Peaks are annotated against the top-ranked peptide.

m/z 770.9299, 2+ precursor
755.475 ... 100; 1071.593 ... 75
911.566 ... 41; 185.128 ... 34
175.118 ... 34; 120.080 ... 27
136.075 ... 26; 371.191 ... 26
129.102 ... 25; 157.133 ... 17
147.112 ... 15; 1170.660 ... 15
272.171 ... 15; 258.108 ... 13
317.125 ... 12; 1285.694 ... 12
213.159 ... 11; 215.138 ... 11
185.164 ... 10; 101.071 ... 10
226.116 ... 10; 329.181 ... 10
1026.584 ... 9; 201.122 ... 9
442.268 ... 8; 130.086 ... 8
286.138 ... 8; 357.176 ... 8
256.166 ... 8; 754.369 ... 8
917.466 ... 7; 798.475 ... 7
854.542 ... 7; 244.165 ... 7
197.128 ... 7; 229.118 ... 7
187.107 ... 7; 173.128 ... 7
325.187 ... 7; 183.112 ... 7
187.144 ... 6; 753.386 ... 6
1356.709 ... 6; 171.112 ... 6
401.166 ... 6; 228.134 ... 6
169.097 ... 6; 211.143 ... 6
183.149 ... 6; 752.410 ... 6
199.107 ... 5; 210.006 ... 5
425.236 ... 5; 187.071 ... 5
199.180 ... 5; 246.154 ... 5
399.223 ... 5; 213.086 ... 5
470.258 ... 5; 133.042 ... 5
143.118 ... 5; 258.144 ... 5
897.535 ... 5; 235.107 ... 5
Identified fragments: 175.12: y(1) +R, 246.15: y(2) +A, 755.48: y(7), 854.54: y(8) +V, 911.57: y(9) +G, 1071.59: y(10) +C(cam), 1170.66: y(11) +V, 1285.69: y(12) +D, 185.13: b(2) +LA, 256.17: b(3) +A, 371.19: b(4) +D, 470.26: b(5) +V, 157.13: a(2), 143.12: internal-VA-CO, 171.11: internal-VA, 173.13: internal-TV-CO, 183.11: internal-TV-H2O, 185.16: internal-VL-CO, 187.07: internal-AD, 197.13: internal-VP, 199.11: internal-PT, 201.12: internal-TV, 213.16: internal-VL, 258.11: internal-AAD, 286.14: internal-ADV, 317.13: internal-VC(cam)G, 357.18: internal-AADV, 133.04: imm(C(cam))
Matches:
1. LAADVC(cam)GVPTVLVAR (very high)
PTMs: carbamidomethylation on C6; Molecular formula: C67H117N19O20S; Precursor mass error: +0.6 ppm; Backbone bonds with an ion: 9 of 14; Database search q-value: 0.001; Neutral mass: 1539.845 Da

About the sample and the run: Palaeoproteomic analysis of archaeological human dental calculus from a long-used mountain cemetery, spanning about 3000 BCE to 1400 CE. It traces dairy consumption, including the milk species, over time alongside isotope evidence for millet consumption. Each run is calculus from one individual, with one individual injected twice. Sample conditions: organism: Homo sapiens; material: dental calculus; extract: EDTA demineralization, FASP tryptic digest. For digestion, trypsin was used. Acquisition was done on Q Exactive HF.